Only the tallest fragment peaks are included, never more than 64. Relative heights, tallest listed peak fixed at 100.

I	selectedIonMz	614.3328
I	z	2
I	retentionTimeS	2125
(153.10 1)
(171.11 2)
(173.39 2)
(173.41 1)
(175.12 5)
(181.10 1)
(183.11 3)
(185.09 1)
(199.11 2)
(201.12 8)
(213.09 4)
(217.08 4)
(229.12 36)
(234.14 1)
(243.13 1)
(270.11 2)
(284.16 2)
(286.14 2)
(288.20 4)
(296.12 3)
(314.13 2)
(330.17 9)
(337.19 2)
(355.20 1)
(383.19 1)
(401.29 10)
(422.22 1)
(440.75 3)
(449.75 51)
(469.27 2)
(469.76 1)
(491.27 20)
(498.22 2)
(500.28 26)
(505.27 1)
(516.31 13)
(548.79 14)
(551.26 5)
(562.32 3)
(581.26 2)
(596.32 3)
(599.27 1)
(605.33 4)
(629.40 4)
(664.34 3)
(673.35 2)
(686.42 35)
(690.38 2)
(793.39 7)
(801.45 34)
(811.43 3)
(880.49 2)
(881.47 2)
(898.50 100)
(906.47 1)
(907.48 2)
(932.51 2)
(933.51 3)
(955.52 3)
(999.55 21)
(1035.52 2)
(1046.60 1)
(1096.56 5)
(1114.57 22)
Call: IDTPDGLDILR - 99%
Mods: none
Theoretical neutral mass: 1226.6507 Da
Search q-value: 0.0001
From protein: Threonine--tRNA ligase (thrZ, A0A0D8FXE8)
Stretches of unproven order: none
Assigned peaks:
175.12 → y1+
288.20 → y2+
401.29 → y3+
516.31 → y4+
629.40 → y5+
686.42 → y6+
801.45 → y7+
898.50 → y8+
449.75 → y8++
999.55 → y9+
500.28 → y9++
1114.57 → y10+
229.12 → b2+
330.17 → b3+
599.27 → b6+
880.49 → y8-H2O+
881.47 → y8-NH3+
440.75 → y8-H2O++
491.27 → y9-H2O++
1096.56 → y10-H2O+
548.79 → y10-H2O++
581.26 → b6-H2O+
201.12 → a2+
605.33 → prec-H2O++
171.11 → internal GL
181.10 → internal TP-H2O
185.09 → internal PD-CO
199.11 → internal TP
213.09 → internal PD
217.08 → internal DT
270.11 → internal PDG
286.14 → internal DGL
296.12 → internal DTP-H2O
314.13 → internal DTP
383.19 → internal PDGL
498.22 → internal PDGLD

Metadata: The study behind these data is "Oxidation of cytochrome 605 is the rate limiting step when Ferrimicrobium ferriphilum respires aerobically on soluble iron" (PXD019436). The material is from Ferrimicrobium acidiphilum DSM 19497. Digestion of the proteins employed trypsin. Instrument: Orbitrap Fusion (fragmentation by HCD).